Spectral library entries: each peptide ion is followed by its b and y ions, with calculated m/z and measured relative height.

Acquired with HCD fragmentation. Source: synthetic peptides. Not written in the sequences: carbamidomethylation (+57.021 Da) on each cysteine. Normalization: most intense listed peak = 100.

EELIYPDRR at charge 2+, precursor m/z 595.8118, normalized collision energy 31
175.119: 63.0% "y1"
259.092: 45.0% "b2"
272.154: 5.0% "y4++"
331.220: 100.0% "y2"
353.685: 14.0% "y5++"
372.177: 60.0% "b3"
410.227: 12.0% "y6++"
466.769: 48.0% "y7++"
485.261: 25.0% "b4"
531.291: 23.0% "y8++"
543.300: 23.0% "y4"
648.324: 16.0% "b5"
706.363: 17.0% "y5"
819.447: 8.0% "y6"
860.404: 7.0% "b7"
932.531: 3.0% "y7"
1016.505: 9.0% "b8"

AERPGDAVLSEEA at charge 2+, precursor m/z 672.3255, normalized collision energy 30
201.087: 76.0% "b2"
219.098: 22.0% "y2"
348.140: 10.0% "y3"
349.167: 7.0% "b7++"
357.188: 20.0% "b3"
398.701: 18.0% "b8++"
435.172: 9.0% "y4"
455.243: 19.0% "b9++"
498.759: 12.0% "b10++"
563.280: 7.0% "b11++"
626.289: 13.0% "b6"
697.326: 19.0% "b7"
796.395: 85.0% "b8"
909.479: 100.0% "b9"
996.511: 32.0% "b10"
1125.553: 60.0% "b11"

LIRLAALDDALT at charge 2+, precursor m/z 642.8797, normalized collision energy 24
120.066: 15.0% "y1"
227.175: 3.0% "b2"
233.150: 42.0% "y2"
304.187: 1.0% "y3"
376.263: 4.0% "b7++"
383.277: 4.0% "b3"
433.777: 5.0% "b8++"
491.290: 79.0% "b9++"
496.361: 2.0% "b4"
526.809: 100.0% "b10++"
534.241: 2.0% "y5"
567.398: 8.0% "b5"
583.351: 17.0% "b11++"
638.435: 8.0% "b6"
751.519: 11.0% "b7"
866.546: 5.0% "b8"
981.573: 14.0% "b9"
1052.610: 90.0% "b10"
1058.584: 1.0% "y10"
1165.694: 8.0% "b11"

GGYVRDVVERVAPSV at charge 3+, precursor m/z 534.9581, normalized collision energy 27
118.086: 17.0% "y1"
205.118: 2.0% "y2"
302.171: 15.0% "y3"
374.193: 2.0% "b7++"
566.299: 4.0% "b10++"
613.846: 1.0% "y11++"
615.833: 11.0% "b11++"
648.310: 2.0% "b6"
651.352: 97.0% "b12++"
663.380: 4.0% "y12++"
743.394: 100.0% "b14++"
744.912: 3.0% "y13++"
747.378: 5.0% "b7"
757.420: 5.0% "y7"
856.489: 2.0% "y8"

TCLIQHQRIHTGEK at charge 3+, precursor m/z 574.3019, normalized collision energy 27
147.113: 3.1% "y1"
262.086: 25.0% "b2"
375.170: 9.4% "b3"
484.767: 3.1% "y8++"
553.297: 12.5% "y9++"
617.326: 21.9% "y10++"
673.868: 43.8% "y11++"
730.410: 100.0% "y12++"
787.896: 9.4% "b13++"
810.425: 15.6% "y13++"

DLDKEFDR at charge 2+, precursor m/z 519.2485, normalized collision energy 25
175.119: 60.0% "y1"
229.118: 35.0% "b2"
290.146: 7.0% "y2"
344.145: 15.0% "b3"
347.680: 42.0% "y5++"
405.193: 100.0% "y6++"
437.214: 38.0% "y3"
461.735: 98.0% "y7++"
472.240: 7.0% "b4"
566.257: 84.0% "y4"
601.283: 14.0% "b5"
694.352: 42.0% "y5"
748.351: 6.0% "b6"
809.379: 85.0% "y6"
863.378: 27.0% "b7"